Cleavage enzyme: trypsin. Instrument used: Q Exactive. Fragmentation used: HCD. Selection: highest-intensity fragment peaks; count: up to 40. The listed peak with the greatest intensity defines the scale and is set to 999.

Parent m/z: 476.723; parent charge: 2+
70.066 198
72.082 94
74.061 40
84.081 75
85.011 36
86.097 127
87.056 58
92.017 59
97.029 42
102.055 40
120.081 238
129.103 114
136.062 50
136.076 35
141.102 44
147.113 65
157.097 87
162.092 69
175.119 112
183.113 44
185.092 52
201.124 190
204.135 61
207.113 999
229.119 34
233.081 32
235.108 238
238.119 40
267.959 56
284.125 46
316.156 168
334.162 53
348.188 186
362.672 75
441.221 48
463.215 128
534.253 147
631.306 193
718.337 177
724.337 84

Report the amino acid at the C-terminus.
K, that is, lysine.

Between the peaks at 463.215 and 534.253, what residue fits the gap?
Gap: 71.038 | Match: alanine (A) | Residue mass: 71.037

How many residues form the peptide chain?
10 residues in total.

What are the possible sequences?
SFSPADGSGK
P(correct): 99%
Other possibilities: n/a

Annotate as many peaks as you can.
{"a2": 207.11, "b2": 235.11, "immonium F": 120.08, "immonium P": 70.07, "y7": 631.31, "y4": 348.19, "y8": 718.34, "y7^2+": 316.16, "y6": 534.25, "y5": 463.22, "y1-18": 129.10, "SP-28 internal": 157.10, "immonium K-17": 84.08, "y1": 147.11, "y2": 204.14, "SP internal": 185.09, "PAD internal": 284.13}

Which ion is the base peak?
The peak at m/z 207.113 is assigned to a2, which represents the first 2 residues (SF), charge 1+, minus CO.

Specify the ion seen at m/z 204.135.
The ion y2 gives the peak at m/z 204.135; it corresponds to the last 2 residues (GK), charge 1+.